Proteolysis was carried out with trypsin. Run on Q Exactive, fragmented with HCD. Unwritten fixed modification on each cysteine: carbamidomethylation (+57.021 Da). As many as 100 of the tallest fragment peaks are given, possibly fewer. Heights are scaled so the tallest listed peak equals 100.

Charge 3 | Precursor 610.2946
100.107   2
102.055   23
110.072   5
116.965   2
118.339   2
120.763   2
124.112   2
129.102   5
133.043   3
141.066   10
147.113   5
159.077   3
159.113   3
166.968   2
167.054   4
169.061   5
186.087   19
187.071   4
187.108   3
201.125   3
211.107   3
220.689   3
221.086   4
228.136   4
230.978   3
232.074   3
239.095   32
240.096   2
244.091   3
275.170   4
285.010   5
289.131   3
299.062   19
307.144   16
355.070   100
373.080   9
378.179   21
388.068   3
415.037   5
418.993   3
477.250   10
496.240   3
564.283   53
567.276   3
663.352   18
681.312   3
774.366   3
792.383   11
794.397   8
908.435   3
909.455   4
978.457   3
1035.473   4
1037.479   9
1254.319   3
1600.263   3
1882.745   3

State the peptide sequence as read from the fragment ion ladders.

Precursor at m/z 610.2946 and 3+, hence neutral mass 1827.862 Da.

We read the y series from the C-terminus, starting from water plus a proton (19.018):
y1 147.113: +128.095 = K
y2 307.144: +160.031 = C(+57.02)
y3 378.179: +71.035 = A
y4 477.250: +99.071 = V
y5 564.283: +87.033 = S
y6 663.352: +99.069 = V
y7 792.383: +129.031 = E
y? 978.457: +186.074 = perhaps W, or A + D, or E + G (order unknown)
y? 1035.473: +57.016 = G
Step from the last y ion to MH+: 793.40 = an unresolved gap

The b series is read from the N-terminus and starts from a proton (1.007):
b2 186.087: +185.080 = perhaps A + N, or G + Q (order unknown)
b? 567.276: +381.189 = an unresolved gap
b? 681.312: +114.036 = N
b? 794.397: +113.085 = L/I
b? 908.435: +114.038 = perhaps N, or G + G
b? 1037.479: +129.044 = E

b 908.435 plus y 978.457 differs from the neutral mass plus two protons by 57.02 = G

Result: <185.080><381.189>NLGGEEVSVACK, incomplete where a mass is shown. Any L could be I.

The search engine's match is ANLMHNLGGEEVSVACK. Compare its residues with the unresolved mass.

Gap 185.080 -> AN (185.080)
Gap 381.189 -> LMH (381.183)
Its calculated mass is 1827.861 Da, and the precursor gives 1827.862.

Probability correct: 0.99
Matched peaks: {"E immonium": 102.055, "H immonium": 110.072, "y1-18": 129.102, "C(cam) immonium": 133.043, "y1": 147.113, "b2-17": 169.061, "b2": 186.087, "int. LGG": 228.136, "int. GGE": 244.091, "y2-18": 289.131, "y2": 307.144, "y3": 378.179, "y4": 477.250, "y5": 564.283, "b5": 567.276, "y6": 663.352, "b6": 681.312, "y7": 792.383, "b7": 794.397, "b9": 908.435, "y9": 978.457, "y10": 1035.473, "b10": 1037.479}